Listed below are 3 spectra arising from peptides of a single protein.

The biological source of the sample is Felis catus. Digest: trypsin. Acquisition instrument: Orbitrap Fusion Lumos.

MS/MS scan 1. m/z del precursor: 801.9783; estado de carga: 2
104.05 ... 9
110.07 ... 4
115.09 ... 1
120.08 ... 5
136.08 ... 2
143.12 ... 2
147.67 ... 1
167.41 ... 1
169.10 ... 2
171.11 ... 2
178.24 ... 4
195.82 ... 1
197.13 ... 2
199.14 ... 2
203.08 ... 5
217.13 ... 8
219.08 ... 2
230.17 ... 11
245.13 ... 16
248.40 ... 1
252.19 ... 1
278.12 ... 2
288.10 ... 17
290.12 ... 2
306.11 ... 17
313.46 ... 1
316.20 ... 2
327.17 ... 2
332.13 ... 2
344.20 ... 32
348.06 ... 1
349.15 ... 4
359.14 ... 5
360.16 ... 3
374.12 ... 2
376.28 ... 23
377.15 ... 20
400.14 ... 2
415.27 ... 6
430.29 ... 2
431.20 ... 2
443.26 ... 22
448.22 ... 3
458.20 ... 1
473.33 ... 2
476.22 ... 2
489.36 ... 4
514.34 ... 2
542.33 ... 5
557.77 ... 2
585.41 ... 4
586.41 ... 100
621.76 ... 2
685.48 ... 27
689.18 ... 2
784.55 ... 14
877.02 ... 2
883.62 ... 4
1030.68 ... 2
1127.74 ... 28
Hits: {"SSMAVPFVVVPLK[TMT6plex]": 0.99}
Fragment annotation: 104.05 is imm(M), 120.08 is imm(F), 143.12 is internal-AV-28, 171.11 is internal-AV, 197.13 is internal-VP, 199.14 is internal-VV, 203.08 is internal-MA, 217.13 is internal-PF-28, 219.08 is internal-SM, 230.17 is whole tag, 245.13 is internal-PF, 278.12 is a3, 288.10 is b3-18, 290.12 is internal-SMA, 306.11 is b3, 344.20 is internal-VPF, 349.15 is a4, 359.14 is b4-18, 376.28 is y1, 377.15 is b4, 443.26 is internal-VPFV, 448.22 is a5, 458.20 is b5-18, 476.22 is b5, 489.36 is y2, 542.33 is internal-PFVVV, 586.41 is y3, 685.48 is y4, 784.55 is y5, 883.62 is y6, 1030.68 is y7, 1127.74 is y8

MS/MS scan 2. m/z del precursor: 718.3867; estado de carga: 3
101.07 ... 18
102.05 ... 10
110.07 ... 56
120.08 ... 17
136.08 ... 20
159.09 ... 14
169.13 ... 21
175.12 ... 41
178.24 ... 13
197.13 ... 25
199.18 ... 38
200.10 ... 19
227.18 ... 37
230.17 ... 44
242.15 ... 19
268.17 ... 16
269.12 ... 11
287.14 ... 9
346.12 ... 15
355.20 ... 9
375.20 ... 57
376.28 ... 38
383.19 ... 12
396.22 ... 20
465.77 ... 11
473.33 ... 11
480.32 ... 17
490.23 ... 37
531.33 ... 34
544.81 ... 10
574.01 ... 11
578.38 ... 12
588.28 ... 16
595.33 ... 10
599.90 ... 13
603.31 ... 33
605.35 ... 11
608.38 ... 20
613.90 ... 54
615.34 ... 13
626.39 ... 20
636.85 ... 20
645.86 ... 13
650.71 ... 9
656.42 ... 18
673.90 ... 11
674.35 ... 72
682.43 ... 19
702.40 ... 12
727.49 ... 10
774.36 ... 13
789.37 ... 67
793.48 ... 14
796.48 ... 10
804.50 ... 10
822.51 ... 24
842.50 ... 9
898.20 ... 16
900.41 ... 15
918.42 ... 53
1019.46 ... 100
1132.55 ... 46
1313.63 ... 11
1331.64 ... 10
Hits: {"ILLQGTPVAQLTEDAIDAER": 0.99}
Fragment annotation: 101.07 is imm(Q), 102.05 is imm(E), 169.13 is internal-PV-28, 175.12 is y1, 197.13 is internal-PV, 199.18 is a2, 200.10 is internal-AQ, 227.18 is b2, 242.15 is internal-LQ, 268.17 is internal-PVA, 287.14 is y2-17, 346.12 is internal-TED, 355.20 is internal-GTPV, 375.20 is y3, 396.22 is internal-PVAQ, 490.23 is y4, 603.31 is y5, 608.38 is b6-18, 626.39 is b6, 674.35 is y6, 789.37 is y7, 804.50 is b8-18, 822.51 is b8, 900.41 is y8-18, 918.42 is y8, 1019.46 is y9, 1132.55 is y10, 1313.63 is y12-18, 1331.64 is y12

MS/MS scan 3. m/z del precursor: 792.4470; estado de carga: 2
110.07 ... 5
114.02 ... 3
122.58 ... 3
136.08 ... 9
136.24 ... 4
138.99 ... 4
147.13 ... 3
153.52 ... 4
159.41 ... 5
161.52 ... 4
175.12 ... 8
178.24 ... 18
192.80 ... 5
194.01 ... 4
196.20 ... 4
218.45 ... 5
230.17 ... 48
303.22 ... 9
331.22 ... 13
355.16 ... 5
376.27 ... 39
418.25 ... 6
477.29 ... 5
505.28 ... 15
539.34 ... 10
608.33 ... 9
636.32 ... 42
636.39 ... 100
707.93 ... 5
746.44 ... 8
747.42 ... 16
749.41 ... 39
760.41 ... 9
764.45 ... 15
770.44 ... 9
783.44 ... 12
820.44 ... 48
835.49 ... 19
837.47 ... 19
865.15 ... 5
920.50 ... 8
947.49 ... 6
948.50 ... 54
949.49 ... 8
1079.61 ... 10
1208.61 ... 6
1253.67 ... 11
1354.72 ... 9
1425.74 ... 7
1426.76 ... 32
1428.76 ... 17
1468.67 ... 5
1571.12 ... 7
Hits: {"[TMT6plex]-TSSMLAQPYK[TMT6plex]": 0.99}
Fragment annotation: 136.08 is imm(Y), 230.17 is whole tag, 303.22 is a1, 331.22 is b1, 376.27 is y1, 418.25 is b2, 477.29 is a3, 505.28 is b3, 539.34 is y2, 608.33 is a4, 636.32 is b4, 636.39 is y3, 746.44 is y4-18, 747.42 is y4-17, 749.41 is b5, 764.45 is y4, 783.44 is parent-18^2, 820.44 is b6, 835.49 is y5, 948.50 is b7, 1079.61 is y7, 1208.61 is b9, 1253.67 is y9

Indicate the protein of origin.
Complement C3 (C3, A0ABI8ASK7).